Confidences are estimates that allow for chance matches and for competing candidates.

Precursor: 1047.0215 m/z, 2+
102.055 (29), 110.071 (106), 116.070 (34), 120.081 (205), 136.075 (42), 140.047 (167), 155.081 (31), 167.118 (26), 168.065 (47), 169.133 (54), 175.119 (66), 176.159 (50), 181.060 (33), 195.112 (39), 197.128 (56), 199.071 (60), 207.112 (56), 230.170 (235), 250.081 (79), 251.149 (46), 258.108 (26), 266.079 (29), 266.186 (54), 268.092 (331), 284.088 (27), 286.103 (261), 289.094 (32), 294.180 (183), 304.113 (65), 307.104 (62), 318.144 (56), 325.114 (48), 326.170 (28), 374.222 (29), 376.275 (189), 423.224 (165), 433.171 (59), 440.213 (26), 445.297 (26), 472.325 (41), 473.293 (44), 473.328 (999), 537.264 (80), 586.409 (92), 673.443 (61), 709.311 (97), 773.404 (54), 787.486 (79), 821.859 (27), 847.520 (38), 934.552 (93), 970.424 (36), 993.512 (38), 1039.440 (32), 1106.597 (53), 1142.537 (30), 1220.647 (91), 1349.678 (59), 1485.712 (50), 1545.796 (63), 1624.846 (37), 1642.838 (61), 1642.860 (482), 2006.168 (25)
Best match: [Acetyl]-SSSFPPVENGDFNSLPK[TMT6plex]
Confidence: almost certain
PTMs: acetylation on the N-terminus and a TMT 6/10/11-plex tag on K17 | Formula: C91[13C]4H142N21[15N]O31 | Source protein: phosphoenolpyruvate carboxykinase (GTP) (NEMVEDRAFT_v1g103590, A7S418) | Organism: Nematostella vectensis | Order not shown by the fragments: S1-S3, P6-V7, G10-D11
Peaks accounted for:
102.055 a1
120.081 imm. F
167.118 int PP-CO
169.133 int PV-CO
195.112 int PP
197.128 int PV
199.071 b2-H2O
230.170 cleaved tag
286.103 b3-H2O
294.180 int PPV
304.113 b3
326.170 int PVE
376.275 y1
423.224 int PPVE
433.171 b4-H2O
440.213 int PVEN
473.328 y2
537.264 int PPVEN
586.409 y3
673.443 y4
773.404 y12 2+
787.486 y5
934.552 y6
1106.597 y8
1220.647 y9
1349.678 y10
1545.796 y12
1624.846 y13-H2O
1642.860 y13

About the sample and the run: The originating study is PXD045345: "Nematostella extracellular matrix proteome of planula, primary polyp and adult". Sample: Nematostella vectensis. Sample details: material: decellularized mesoglea (extracellular matrix). Enzyme used for proteolysis: trypsin. Analysis was carried out on Q Exactive.